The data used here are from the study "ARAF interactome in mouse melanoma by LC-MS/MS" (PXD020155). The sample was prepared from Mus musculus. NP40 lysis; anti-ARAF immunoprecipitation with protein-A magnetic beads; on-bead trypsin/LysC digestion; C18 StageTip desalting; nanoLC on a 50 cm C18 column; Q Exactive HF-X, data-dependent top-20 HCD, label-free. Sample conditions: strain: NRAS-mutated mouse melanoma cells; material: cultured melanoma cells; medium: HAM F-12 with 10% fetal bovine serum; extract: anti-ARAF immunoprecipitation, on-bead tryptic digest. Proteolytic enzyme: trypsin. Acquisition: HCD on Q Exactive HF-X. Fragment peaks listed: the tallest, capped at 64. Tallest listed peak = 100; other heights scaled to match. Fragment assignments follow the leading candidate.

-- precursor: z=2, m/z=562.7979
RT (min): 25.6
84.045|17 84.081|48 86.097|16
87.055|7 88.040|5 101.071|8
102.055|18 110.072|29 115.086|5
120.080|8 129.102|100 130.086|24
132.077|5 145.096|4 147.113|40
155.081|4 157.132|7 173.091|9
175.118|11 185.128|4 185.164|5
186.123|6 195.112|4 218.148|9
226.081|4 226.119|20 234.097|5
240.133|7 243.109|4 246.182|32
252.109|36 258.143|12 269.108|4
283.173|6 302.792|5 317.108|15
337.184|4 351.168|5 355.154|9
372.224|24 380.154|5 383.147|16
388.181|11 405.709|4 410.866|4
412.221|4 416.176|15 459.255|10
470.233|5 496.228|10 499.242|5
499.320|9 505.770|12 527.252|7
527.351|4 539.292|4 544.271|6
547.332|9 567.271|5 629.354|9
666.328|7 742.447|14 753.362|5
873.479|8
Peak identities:
147.113 y1 +K
372.224 y3 +PQ
459.255 y4 +S
629.354 y6 +AV
742.447 y7 +I
873.479 y8 +M
505.770 y9²⁺ +H
252.109 b3 +GGH
383.147 b4 +M
496.228 b5 +I
567.271 b6 +A
666.328 b7 +V
753.362 b8 +S
129.102 y1-H2O
130.086 y1-NH3
258.143 y2-NH3
234.097 b3-H2O
87.055 a2
355.154 a4
84.045 Q-NH3 immonium
84.081 K-NH3 immonium
86.097 L/I immonium
101.071 Q immonium
110.072 H immonium
Candidates:
* GGHMIAVSPQK (99%)
Formula: C48H81N15O14S | Calculated mass: 1123.5808 Da | Error: +0.4 ppm | Explained intensity: 61% | Bond coverage: 8 of 10 | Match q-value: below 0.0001